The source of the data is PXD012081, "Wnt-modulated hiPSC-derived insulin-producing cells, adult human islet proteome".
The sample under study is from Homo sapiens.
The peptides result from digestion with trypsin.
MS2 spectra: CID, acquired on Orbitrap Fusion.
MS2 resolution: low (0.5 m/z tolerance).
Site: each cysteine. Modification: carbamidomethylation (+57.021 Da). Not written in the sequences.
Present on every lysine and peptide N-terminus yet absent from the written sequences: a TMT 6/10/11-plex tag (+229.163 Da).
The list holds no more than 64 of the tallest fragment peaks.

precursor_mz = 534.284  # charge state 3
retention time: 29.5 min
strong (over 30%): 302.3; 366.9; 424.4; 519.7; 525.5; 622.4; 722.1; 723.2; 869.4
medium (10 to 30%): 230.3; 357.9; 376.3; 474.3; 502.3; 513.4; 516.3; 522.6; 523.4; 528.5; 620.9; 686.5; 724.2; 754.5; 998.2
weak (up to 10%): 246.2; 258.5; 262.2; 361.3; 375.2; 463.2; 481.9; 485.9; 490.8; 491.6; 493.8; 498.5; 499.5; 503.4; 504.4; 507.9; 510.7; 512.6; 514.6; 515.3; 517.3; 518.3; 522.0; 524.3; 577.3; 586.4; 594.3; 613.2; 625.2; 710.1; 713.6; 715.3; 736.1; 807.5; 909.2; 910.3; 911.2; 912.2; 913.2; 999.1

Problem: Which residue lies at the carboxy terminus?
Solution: K = lysine.

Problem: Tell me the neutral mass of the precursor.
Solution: 1599.830 Da, i.e. (m/z − 1.00728) × 3.

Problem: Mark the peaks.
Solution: 376.3 -> y1 +K, 302.3 -> y3^2+ +AR, 366.9 -> y4^2+ +E, 424.4 -> y5^2+ +D, 620.9 -> y8^2+ +YTE, 361.3 -> b1 +M, 625.2 -> b3 +YT, 754.5 -> b4 +E, 869.4 -> b5 +D, 515.3 -> y2-NH3, 357.9 -> y4-H2O^2+, 528.5 -> prec-H2O^3+

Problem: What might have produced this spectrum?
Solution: MYTEDEARK
Reliability: almost certain, 99%

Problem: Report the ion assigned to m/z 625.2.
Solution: m/z 625.2 is due to b3, that is, the first 3 residues (MYT), charge 1+.

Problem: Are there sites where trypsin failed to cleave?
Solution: n = 1; after R8.